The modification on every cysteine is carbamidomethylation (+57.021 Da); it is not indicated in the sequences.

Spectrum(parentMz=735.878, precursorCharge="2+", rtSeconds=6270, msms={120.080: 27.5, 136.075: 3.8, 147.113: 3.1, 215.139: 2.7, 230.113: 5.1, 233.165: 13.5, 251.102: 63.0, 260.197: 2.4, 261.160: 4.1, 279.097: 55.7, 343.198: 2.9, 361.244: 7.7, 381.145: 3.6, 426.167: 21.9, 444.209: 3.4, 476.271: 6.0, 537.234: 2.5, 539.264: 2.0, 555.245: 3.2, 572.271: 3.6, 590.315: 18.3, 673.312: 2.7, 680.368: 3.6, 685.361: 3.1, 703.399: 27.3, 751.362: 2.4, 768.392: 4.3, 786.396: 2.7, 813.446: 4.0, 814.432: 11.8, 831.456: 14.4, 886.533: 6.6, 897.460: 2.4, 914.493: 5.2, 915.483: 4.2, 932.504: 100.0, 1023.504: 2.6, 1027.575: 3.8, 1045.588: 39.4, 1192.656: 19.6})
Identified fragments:
147.11: y(1)
260.20: y(2)
361.24: y(3)
476.27: y(4)
590.32: y(5)
703.40: y(6)
831.46: y(7)
932.50: y(8)
1045.59: y(9)
1192.66: y(10)
279.10: b(2)
426.17: b(3)
343.20: y(6)-H2O²⁺
813.45: y(7)-H2O
814.43: y(7)-NH3
914.49: y(8)-H2O
915.48: y(8)-NH3
1027.58: y(9)-H2O
251.10: a(2)
215.14: int. IT
230.11: int. TQ
233.17: int. FI-CO
261.16: int. FI
444.21: int. LNDT
120.08: immonium F
136.08: immonium Y
First choice: DYFITQLNDTLK
Posterior probability: 99%
Other contenders: none found
Monoisotopic mass: 1469.7402 Da; Backbone bonds with an ion: 10 of 11; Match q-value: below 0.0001; Precursor neutral mass: 1469.741 Da; Order not fixed by the main ion series: D1-Y2

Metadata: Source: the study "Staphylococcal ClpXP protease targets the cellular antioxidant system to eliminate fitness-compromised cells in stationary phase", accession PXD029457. organism=Staphylococcus aureus. The study asks how Staphylococcus aureus maintains population fitness in stationary phase after growth with excess glucose, proposing that acetate-induced protein damage triggers ClpXP-dependent cell death by degrading antioxidant capacity. Proteomes of a clpP mutant and wild type were compared in stationary phase, with three biological replicates per group. The protein sample was treated with trypsin for digestion. Measured on Orbitrap Fusion Lumos.